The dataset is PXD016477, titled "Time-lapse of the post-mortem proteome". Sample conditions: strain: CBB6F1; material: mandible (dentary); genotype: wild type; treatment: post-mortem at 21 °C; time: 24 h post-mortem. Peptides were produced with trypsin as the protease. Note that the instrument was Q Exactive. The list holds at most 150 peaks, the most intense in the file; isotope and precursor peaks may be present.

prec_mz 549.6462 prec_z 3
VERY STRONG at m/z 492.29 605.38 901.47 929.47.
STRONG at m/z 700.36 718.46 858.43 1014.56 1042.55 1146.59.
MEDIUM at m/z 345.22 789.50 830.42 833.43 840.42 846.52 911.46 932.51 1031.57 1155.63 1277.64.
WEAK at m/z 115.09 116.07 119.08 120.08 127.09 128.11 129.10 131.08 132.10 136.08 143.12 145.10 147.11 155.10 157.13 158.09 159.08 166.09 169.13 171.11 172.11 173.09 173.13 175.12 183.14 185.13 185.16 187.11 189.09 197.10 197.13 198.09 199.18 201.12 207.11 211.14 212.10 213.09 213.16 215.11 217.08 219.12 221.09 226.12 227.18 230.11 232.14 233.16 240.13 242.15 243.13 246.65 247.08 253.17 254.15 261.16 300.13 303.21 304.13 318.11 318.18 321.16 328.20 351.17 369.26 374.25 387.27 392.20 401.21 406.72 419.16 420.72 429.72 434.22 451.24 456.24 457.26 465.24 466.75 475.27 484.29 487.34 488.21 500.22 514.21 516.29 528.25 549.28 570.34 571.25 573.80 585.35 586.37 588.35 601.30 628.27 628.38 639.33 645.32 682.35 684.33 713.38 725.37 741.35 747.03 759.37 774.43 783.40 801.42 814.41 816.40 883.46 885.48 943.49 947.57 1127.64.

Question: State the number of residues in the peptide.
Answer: A total of 15 residues.

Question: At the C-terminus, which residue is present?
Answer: Arginine (R).

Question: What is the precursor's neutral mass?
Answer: 1645.917 Da, obtained as 3 × (m/z − 1.00728).

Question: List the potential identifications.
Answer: VLRDTDTGALLFIGR [near certain]

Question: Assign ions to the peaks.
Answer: immonium F 120.08 | internal-TG-CO 131.08 | internal-IG-CO 143.12 | internal-AL-CO 157.13 | y1-NH3 158.09 | internal-TG 159.08 | internal-IG 171.11 | y1 175.12 | internal-AL 185.13 | a2 185.16 | internal-DT-CO 189.09 | internal-LL-CO 199.18 | internal-TGA-H2O 212.10 | b2 213.16 | y2-NH3 215.11 | internal-DT 217.08 | internal-LL 227.18 | internal-TGA 230.11 | y2 232.14 | internal-LF-CO 233.16 | internal-GAL 242.15 | y4^2 246.65 | internal-LF 261.16 | internal-FIG 318.18 | y3-NH3 328.20 | y3 345.22 | b3 369.26 | internal-LLF 374.25 | b7-H2O^2 392.20 | b7^2 401.21 | b8-H2O^2 420.72 | b8^2 429.72 | b9-H2O^2 456.24 | b9^2 465.24 | y4-NH3 475.27 | b4 484.29 | internal-RDTD 488.21 | y4 492.29 | y5-NH3 588.35 | y5 605.38 | b6-H2O 682.35 | b6 700.36 | y6 718.46 | y14^2 774.43 | b7-H2O 783.40 | y7 789.50 | b7 801.42 | b8-H2O 840.42 | y8 846.52 | b8 858.43 | a9 901.47 | b9-H2O 911.46 | b9 929.47 | y9 947.57 | a10 1014.56 | b10 1042.55 | a11 1127.64 | b11 1155.63

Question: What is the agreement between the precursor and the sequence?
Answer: From the calculated m/z, 549.6457, an error of +1.0 ppm follows.

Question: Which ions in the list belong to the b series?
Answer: b2, b3, b4, b6, b7, b8, b9, b10 and b11.